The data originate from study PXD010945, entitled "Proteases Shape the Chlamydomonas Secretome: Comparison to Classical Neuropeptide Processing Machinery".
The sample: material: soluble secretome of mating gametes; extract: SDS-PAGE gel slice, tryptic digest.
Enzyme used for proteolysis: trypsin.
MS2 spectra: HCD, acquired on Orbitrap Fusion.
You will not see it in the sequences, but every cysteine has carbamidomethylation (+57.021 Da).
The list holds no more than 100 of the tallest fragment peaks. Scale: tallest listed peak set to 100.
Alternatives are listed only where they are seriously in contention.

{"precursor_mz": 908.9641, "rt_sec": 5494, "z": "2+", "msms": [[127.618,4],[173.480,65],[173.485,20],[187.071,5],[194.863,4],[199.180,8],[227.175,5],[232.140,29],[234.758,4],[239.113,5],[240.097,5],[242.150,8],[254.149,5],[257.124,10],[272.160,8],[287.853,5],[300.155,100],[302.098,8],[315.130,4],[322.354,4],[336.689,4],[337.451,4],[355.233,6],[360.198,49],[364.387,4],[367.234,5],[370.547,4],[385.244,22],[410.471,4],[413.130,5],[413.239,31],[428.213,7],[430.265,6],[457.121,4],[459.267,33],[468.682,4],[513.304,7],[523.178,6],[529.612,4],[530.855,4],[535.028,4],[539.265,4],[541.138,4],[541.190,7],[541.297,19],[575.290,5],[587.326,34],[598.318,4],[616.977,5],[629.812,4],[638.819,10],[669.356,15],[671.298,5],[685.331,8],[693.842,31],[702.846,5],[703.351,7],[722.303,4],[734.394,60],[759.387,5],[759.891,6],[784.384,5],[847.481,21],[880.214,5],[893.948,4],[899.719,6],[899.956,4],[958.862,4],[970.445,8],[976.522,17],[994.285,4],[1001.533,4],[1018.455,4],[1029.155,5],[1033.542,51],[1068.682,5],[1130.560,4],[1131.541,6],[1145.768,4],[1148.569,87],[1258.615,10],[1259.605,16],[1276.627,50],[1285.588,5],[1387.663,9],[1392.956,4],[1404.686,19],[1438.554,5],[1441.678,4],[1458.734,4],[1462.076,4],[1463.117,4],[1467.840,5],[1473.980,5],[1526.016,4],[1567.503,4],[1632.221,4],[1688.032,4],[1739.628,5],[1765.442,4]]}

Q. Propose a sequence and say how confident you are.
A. ADLLQQN[Deamidated]GEIFQVQGR [near certain]

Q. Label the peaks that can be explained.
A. 187.07 b2+, 199.18 internal-LL-CO, 227.18 internal-LL, 232.14 y2+, 242.15 internal-LQ, 257.12 internal-QQ, 272.16 a3+, 300.16 b3+, 302.10 internal-N[Deamidated]GE, 355.23 internal-LLQ, 360.20 y3+, 385.24 a4+, 413.24 b4+, 459.27 y4+, 513.30 a5+, 541.30 b5+, 587.33 y5+, 629.81 y11-H2O++, 638.82 y11++, 669.36 b6+, 693.84 y12-H2O++, 702.85 y12++, 703.35 y12++ iso1, 734.39 y6+, 759.39 y13++, 759.89 y13++ iso1, 784.38 b7+, 847.48 y7+, 899.96 prec-H2O++, 970.45 b9+, 976.52 y8+, 1033.54 y9+, 1130.56 y10-H2O+, 1131.54 y10-NH3+, 1148.57 y10+, 1258.62 y11-H2O+, 1259.61 y11-NH3+, 1276.63 y11+, 1387.66 y12-NH3+, 1404.69 y12+

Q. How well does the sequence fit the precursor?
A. That is an error of +1.2 ppm, since the calculated m/z is 908.9630.